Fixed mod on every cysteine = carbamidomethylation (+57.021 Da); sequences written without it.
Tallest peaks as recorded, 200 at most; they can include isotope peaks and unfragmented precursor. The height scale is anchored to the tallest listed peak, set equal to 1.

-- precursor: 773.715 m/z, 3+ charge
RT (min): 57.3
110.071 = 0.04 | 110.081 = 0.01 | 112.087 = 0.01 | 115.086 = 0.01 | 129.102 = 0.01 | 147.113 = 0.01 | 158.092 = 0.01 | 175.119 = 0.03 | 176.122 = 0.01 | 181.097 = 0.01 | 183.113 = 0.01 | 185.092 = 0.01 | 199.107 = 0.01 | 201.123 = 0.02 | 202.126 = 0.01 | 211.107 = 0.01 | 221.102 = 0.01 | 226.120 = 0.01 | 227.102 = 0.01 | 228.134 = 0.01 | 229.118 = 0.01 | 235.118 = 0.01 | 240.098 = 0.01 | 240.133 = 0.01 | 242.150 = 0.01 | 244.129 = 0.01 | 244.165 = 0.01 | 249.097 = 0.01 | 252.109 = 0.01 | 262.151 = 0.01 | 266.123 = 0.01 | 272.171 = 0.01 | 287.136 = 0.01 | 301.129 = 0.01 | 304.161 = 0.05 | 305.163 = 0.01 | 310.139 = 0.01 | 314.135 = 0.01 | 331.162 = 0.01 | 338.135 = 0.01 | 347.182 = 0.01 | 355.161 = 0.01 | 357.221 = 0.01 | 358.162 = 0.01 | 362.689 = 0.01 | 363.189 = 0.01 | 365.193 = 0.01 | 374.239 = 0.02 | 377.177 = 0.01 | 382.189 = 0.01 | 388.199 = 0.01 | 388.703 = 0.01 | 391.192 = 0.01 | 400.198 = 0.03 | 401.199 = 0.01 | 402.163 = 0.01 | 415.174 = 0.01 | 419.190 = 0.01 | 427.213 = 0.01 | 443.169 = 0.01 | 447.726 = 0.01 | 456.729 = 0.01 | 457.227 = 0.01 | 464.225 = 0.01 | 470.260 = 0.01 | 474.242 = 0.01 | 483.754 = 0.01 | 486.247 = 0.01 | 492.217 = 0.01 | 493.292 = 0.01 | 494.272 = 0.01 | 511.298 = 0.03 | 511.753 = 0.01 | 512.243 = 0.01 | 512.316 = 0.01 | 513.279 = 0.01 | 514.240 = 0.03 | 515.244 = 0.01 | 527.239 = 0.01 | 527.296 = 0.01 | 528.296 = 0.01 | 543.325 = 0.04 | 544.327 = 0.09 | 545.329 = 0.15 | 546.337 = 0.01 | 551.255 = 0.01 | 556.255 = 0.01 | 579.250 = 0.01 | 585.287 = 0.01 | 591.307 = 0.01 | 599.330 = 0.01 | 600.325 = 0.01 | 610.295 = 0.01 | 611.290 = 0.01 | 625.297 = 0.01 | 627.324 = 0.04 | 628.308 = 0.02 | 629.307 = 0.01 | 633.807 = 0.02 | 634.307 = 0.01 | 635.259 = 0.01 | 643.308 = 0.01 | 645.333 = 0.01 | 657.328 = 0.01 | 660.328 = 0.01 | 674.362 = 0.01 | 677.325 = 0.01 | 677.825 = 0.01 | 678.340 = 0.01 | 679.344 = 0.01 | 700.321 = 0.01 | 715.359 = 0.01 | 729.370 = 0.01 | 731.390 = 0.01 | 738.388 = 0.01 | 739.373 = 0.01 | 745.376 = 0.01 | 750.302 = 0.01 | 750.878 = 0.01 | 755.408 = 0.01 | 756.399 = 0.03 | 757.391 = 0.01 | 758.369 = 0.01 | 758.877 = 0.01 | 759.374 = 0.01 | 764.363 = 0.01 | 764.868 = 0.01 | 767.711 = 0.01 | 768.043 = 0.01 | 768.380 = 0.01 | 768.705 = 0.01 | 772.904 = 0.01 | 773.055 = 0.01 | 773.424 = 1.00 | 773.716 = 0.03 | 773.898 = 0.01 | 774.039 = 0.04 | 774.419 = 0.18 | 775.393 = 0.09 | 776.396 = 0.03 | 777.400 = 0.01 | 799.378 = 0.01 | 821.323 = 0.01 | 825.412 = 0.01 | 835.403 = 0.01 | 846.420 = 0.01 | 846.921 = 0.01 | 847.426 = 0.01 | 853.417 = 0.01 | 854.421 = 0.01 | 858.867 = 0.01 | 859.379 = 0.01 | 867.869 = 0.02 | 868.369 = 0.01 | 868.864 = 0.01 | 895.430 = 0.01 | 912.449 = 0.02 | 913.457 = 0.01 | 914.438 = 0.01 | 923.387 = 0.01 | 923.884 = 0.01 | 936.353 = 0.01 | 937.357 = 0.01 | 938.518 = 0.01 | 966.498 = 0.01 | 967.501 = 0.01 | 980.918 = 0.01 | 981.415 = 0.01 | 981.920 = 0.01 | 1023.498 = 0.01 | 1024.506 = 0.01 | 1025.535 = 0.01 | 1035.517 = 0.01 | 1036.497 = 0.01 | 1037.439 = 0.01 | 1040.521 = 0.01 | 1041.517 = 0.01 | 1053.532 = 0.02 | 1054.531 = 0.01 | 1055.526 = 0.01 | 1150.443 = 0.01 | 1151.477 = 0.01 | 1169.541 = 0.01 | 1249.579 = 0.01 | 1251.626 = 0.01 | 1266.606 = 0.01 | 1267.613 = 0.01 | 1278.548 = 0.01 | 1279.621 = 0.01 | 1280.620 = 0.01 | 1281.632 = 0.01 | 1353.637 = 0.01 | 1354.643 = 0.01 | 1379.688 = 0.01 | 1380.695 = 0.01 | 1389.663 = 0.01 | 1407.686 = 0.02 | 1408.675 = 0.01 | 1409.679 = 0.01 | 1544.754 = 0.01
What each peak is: 175.119 (y1 +R) | 304.161 (y2 +E) | 391.192 (y3 +S) | 591.307 (y5 +SL) | 678.340 (y6 +S) | 775.393 (y7 +P) | 388.199 (y7(2+)) | 912.449 (y8 +H) | 456.729 (y8(2+)) | 1266.606 (y11 +PEQ) | 633.807 (y11(2+)) | 1353.637 (y12 +S) | 677.325 (y12(2+)) | 846.420 (y15(2+) +PQL) | 229.118 (b2 +EV) | 513.279 (b4 +QR) | 628.308 (b5 +D) | 853.417 (b7 +PQ) | 427.213 (b7(2+)) | 966.498 (b8 +L) | 483.754 (b8(2+)) | 1053.532 (b9 +S) | 1279.621 (b11 +PE) | 1407.686 (b12 +Q) | 1544.754 (b13 +H) | 158.092 (y1-NH3) | 287.136 (y2-NH3) | 244.129 (y4-NH3(2+)) | 660.328 (y6-H2O) | 331.162 (y6-NH3(2+)) | 758.369 (y7-NH3) | 895.430 (y8-NH3) | 447.726 (y8-H2O(2+)) | 511.753 (y9-H2O(2+)) | 512.243 (y9-NH3(2+)) | 1249.579 (y11-NH3) | 625.297 (y11-NH3(2+)) | 211.107 (b2-H2O) | 610.295 (b5-H2O) | 835.403 (b7-H2O) | 1035.517 (b9-H2O) | 1036.497 (b9-NH3) | 1389.663 (b12-H2O) | 764.363 (b13-NH3(2+)) | 201.123 (a2) | 1025.535 (a9) | 1251.626 (a11) | 1379.688 (a12) | 767.711 (precursor-H2O(3+)) | 768.043 (precursor-NH3(3+)) | 773.716 (precursor(3+)) | 185.092 (SP internal) | 199.107 (PE-CO internal) | 226.120 (PQ internal) | 227.102 (PE internal) | 228.134 (VQ internal) | 235.118 (HP internal) | 242.150 (QL internal) | 266.123 (QH internal) | 314.135 (SPE internal) | 355.161 (PEQ internal) | 492.217 (PEQH internal) | 110.071 (imm(H)) | 112.087 (imm(R-NH3)) | 176.122 (y1 isotope) | 202.126 (a2 isotope) | 305.163 (y2 isotope) | 388.703 (y7(2+) isotope) | 457.227 (y8(2+) isotope) | 629.307 (b5 isotope) | 634.307 (y11(2+) isotope) | 677.825 (y12(2+) isotope) | 679.344 (y6 isotope) | 764.868 (b13-NH3(2+) isotope) | 768.380 (precursor-NH3(3+) isotope) | 776.396 (y7 isotope) | 777.400 (y7 2nd isotope) | 846.921 (y15(2+) isotope) | 847.426 (y15(2+) 2nd isotope) | 854.421 (b7 isotope) | 913.457 (y8 isotope) | 967.501 (b8 isotope) | 1054.531 (b9 isotope) | 1055.526 (b9 2nd isotope) | 1267.613 (y11 isotope) | 1280.620 (b11 isotope) | 1281.632 (b11 2nd isotope) | 1354.643 (y12 isotope) | 1380.695 (a12 isotope)
Interpretation: EVQRDPQLSPEQHPSSLSER (almost certain)
Formula: C96H155N31O36
Backbone bonds with an ion: 14 of 19
From protein: Cordon-bleu protein-like 1 (Cobll1, Q3UMF0)
Species: Mus musculus
Observed mass: 2318.123 Da
Order taken from the database: E1-V2, Q3-R4, P6-Q7, P10-E11, S16-L17

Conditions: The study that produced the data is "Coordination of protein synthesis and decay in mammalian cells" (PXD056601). Sample source (organism): Mus musculus. The study asks how changes in global protein synthesis rates alter protein degradation and dilution rates in mammalian cells. It combines live-cell imaging and modelling with label-free proteomics of mouse fibroblasts (NIH/3T3) and mouse embryonic stem cells (CGR8) treated with cycloheximide or DMSO vehicle. Protease: trypsin. MS/MS on Orbitrap Exploris 480, fragmentation by HCD.